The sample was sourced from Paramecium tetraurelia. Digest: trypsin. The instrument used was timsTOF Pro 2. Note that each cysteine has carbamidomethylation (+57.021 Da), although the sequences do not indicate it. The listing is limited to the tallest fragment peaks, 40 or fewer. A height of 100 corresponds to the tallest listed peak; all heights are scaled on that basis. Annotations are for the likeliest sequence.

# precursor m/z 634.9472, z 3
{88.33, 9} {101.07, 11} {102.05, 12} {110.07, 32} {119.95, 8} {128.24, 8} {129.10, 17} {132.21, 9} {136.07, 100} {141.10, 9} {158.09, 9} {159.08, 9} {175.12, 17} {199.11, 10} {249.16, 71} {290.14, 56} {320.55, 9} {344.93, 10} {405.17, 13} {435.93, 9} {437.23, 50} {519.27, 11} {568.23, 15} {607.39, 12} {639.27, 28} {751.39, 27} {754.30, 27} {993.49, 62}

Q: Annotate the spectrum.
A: 175.12 [y1 +R]; 290.14 [y2 +D]; 405.17 [y3 +D]; 568.23 [y4 +Y]; 639.27 [y5 +A]; 754.30 [y6 +D]; 437.23 [b3 +LWH]; 158.09 [y1-NH3]; 199.11 [internal-PT]; 101.07 [imm. Q]; 102.05 [imm. E]; 110.07 [imm. H]; 136.07 [imm. Y]

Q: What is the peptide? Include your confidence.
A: LWHPTQEEQDAYDDR
P(correct): 99%
Other possibilities: none

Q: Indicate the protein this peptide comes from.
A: Uncharacterized protein (GSPATT00013298001, A0D465), residues 10 to 24 (shared; other genes: 3).

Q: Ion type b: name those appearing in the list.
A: b3.

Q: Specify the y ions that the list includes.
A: y1, y2, y3, y4, y5 and y6.